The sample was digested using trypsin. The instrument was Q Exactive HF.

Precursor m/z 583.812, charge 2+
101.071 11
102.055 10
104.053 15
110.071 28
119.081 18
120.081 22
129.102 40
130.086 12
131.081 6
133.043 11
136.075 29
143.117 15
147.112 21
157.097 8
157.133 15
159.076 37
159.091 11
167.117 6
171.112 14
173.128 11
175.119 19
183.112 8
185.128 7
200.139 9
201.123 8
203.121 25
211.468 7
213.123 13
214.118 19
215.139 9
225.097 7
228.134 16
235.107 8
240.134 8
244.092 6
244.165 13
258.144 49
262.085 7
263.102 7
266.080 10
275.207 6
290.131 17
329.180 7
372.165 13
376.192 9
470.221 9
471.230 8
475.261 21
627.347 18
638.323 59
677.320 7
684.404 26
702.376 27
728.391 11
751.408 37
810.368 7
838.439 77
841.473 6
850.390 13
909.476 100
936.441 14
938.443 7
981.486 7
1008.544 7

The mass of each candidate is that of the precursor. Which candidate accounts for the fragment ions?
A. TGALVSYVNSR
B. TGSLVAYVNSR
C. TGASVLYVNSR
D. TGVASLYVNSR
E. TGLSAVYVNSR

Answer: D
Per candidate, the matched b and y ions number 6 for A, 6 for B, 7 for C, 11 for D and 6 for E.

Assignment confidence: confident, 99%
Assignments: 175.12 -> y1, 376.19 -> y3, 475.26 -> y4, 638.32 -> y5, 751.41 -> y6, 838.44 -> y7, 909.48 -> y8, 1008.54 -> y9, 159.08 -> b2, 258.14 -> b3, 329.18 -> b4, 240.13 -> b3-H2O, 131.08 -> a2, 129.10 -> GV-CO internal, 143.12 -> VA-CO internal, 157.10 -> GV internal, 171.11 -> VA internal, 173.13 -> SL-CO internal, 183.11 -> SL-H2O internal, 201.12 -> SL internal, 214.12 -> VN internal, 228.13 -> GVA internal, 136.08 -> immonium Y